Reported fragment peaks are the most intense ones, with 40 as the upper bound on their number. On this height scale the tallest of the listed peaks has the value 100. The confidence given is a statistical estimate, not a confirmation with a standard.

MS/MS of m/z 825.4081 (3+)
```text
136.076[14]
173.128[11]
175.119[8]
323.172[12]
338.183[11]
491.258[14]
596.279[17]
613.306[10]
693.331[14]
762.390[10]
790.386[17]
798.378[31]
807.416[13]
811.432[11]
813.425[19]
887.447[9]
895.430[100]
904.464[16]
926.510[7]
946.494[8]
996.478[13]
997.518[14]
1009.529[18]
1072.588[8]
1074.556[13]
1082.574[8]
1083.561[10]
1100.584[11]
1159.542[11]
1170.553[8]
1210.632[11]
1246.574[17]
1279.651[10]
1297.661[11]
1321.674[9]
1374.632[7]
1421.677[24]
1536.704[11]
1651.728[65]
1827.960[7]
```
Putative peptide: QAEQRPPPPVQSYTPPAYEYR (prob. 0.99)
Formula: C112H164N30O34
Theoretical neutral mass: 2473.2026 Da
Precursor neutral mass: 2473.202 Da
Fragment ions:
```text
136.076[14] imm Y
173.128[11] ?
175.119[8] y1
323.172[12] ?
338.183[11] y2
491.258[14] ?
596.279[17] b5-NH3
613.306[10] b5
693.331[14] b6-NH3
762.390[10] ?
790.386[17] ?
798.378[31] y6
807.416[13] b7
811.432[11] ?
813.425[19] ?
887.447[9] b16^2
895.430[100] y7
904.464[16] b8
926.510[7] ?
946.494[8] ?
996.478[13] y8
997.518[14] ?
1009.529[18] ?
1072.588[8] a10
1074.556[13] ?
1082.574[8] b10-H2O
1083.561[10] b10-NH3
1100.584[11] b10
1159.542[11] y9
1170.553[8] ?
1210.632[11] b11-H2O
1246.574[17] y10
1279.651[10] ?
1297.661[11] b12-H2O
1321.674[9] ?
1374.632[7] y11
1421.677[24] ?
1536.704[11] ?
1651.728[65] ?
1827.960[7] ?
```

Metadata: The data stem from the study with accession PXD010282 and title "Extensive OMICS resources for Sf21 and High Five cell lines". Species listed for the study: Spodoptera frugiperda and Trichoplusia ni. Experimental condition: strain: Sf21; material: cells; extract: tryptic peptides, high pH reversed-phase prefractionated; method: MaxQuant Andromeda peak list, HCD FTMS. The digesting enzyme was trypsin. Where isotope peaks gave a fragment's charge, it was converted to its singly charged m/z.